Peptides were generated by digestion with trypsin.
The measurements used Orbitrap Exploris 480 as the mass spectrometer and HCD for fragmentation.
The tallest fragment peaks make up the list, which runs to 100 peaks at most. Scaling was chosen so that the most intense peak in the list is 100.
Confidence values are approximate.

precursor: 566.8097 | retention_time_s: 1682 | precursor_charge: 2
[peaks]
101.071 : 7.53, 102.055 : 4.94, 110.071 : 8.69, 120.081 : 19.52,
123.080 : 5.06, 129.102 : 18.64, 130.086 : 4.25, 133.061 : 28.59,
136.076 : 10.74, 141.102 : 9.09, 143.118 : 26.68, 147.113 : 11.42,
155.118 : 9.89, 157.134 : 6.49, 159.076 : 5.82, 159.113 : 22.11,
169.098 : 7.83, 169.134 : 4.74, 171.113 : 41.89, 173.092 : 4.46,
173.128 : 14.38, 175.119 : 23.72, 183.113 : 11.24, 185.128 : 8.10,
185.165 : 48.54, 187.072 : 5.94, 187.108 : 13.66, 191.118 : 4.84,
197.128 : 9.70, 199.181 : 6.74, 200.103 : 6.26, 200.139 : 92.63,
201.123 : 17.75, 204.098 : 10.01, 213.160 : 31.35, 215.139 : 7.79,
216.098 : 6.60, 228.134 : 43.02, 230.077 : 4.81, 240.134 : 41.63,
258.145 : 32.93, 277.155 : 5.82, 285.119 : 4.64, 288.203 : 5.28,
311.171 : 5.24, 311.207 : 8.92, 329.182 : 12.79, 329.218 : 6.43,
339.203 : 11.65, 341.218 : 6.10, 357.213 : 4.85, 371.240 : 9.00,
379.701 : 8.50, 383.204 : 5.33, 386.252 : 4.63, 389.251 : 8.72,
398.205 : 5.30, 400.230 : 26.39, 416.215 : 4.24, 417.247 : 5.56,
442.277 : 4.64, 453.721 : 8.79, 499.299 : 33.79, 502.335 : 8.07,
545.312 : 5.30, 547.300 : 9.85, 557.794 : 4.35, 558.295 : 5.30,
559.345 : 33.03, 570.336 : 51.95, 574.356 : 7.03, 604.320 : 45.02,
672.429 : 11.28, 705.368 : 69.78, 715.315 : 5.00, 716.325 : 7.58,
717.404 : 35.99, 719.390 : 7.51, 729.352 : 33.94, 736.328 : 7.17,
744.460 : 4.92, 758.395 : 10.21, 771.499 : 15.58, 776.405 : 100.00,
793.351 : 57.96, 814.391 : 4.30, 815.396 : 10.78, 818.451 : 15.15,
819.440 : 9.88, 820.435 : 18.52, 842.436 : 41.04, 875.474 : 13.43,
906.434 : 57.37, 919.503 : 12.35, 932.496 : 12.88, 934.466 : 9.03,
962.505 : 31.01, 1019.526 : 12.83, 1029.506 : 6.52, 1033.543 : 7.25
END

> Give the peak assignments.
175.12 = y1; 400.23 = y4; 547.30 = y5; 604.32 = y6; 705.37 = y7; 776.41 = y8; 875.47 = y9; 962.51 = y10; 1033.54 = y11; 171.11 = b2; 258.15 = b3; 357.21 = b4; 383.20 = y4-NH3; 758.40 = y8-H2O; 379.70 = y8-H2O 2+; 240.13 = b3-H2O; 339.20 = b4-H2O; 143.12 = a2; 329.22 = a4; 558.30 = parent-NH3 2+; 329.18 = int ASVA; 120.08 = F immonium

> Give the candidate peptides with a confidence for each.
VASVATGFPAGR - 99%
Probably co-isolated: NIIGGM[Oxidation]DLER (2+), giving 228.13 = b2; 341.22 = b3; 417.25 = y3; 736.33 = y6; 793.35 = y7; 906.43 = y8